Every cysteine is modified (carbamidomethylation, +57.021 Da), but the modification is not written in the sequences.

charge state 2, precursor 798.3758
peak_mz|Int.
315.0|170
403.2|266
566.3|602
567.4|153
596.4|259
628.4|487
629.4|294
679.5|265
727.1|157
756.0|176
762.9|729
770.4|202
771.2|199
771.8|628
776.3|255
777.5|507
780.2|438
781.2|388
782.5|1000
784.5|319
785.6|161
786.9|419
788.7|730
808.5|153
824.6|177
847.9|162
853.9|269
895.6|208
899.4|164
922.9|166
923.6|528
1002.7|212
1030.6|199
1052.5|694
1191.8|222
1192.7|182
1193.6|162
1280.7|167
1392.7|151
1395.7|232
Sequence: no peptide assigned
Neutral mass: 1594.737 Da

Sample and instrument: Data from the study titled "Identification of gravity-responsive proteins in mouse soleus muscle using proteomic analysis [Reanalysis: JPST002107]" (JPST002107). The specimen is from Mus musculus. Conditions of this sample: strain: C57BL/6J; material: soleus muscle; treatment: hypergravity. The proteins were cleaved with trypsin. Spectra were acquired on LTQ Orbitrap Elite. The fragment scans are low resolution (about ±0.5 m/z).